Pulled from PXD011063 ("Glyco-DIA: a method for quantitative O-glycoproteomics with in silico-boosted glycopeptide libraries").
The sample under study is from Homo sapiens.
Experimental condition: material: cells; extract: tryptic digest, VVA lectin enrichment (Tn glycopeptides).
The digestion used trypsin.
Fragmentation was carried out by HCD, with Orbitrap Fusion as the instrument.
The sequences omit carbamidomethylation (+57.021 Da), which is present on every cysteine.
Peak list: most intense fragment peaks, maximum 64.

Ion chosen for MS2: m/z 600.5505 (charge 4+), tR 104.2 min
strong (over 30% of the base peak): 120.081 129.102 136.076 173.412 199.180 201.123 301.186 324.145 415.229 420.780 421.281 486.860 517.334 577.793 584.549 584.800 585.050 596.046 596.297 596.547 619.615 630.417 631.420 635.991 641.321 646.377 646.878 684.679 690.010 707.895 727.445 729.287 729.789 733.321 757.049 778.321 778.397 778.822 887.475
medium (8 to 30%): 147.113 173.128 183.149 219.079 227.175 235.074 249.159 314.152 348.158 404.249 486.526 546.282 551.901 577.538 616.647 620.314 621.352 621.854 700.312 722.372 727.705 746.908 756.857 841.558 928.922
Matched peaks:
147.11: y1 +K
301.19: y3 +PG
415.23: y4 +N
727.45: y7 +ALK
887.48: y8 +C
621.35: y12++
746.91: y15++ +GGH
690.01: y20+++
727.71: y21+++ +I
219.08: b2 +MS
700.31: b14++
756.86: b15++ +I
129.10: y1-H2O
314.15: b3-H2O
584.55: precursor-CH4SO++++
596.05: precursor-H2O++++
596.30: precursor-NH3++++
120.08: imm. F
584.80: precursor-CH4SO++++ isotope
585.05: precursor-CH4SO++++ 2nd isotope
596.55: precursor-NH3++++ isotope
621.85: y12++ isotope
Shortlist:
#1 MSIFGHSM[Oxidation]GGHGALICALKNPGK, favoured
#2 M[Oxidation]SIFGHSMGGHGALICALKNPGK, outside chance
The doubt is over which residue is modified.